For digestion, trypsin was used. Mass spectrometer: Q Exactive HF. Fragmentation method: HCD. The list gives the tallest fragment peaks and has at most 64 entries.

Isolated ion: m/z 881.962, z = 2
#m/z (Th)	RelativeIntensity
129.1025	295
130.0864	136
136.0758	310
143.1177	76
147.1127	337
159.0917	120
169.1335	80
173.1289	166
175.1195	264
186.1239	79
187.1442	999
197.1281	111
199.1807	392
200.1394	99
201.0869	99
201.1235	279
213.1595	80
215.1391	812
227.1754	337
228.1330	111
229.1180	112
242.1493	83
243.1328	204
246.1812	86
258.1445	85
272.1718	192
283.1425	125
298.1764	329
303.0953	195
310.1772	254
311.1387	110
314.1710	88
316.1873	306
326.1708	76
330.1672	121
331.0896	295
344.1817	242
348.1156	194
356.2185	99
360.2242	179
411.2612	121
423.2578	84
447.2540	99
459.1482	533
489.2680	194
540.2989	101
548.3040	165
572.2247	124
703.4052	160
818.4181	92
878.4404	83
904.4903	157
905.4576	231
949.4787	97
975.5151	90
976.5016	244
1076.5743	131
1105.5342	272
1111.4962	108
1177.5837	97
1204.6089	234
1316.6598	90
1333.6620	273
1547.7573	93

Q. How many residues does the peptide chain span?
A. Length: 16 residues.

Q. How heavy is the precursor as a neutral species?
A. 1761.909 Da, obtained as 2 × (m/z − 1.00728).

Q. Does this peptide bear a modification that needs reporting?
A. No modifications to list.

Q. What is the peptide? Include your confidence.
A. LLEAMETAGWITTAQK (prob. 95%)

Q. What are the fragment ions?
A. 147.1127 y1, 447.2540 y4, 548.3040 y5, 904.4903 y8, 1076.5743 y10, 227.1754 b2, 356.2185 b3, 1316.6598 b12, 129.1025 y1-H2O, 130.0864 y1-NH3, 258.1445 y2-NH3, 199.1807 a2, 159.0917 immonium W
Looks chimeric with: TITLEVEASDTIENVK/2 at m/z 881.46, with 215.1391 b2, 246.1812 y2, 316.1873 b3, 360.2242 y3, 489.2680 y4, 905.4576 y8, 1105.5342 y10, 1204.6089 y11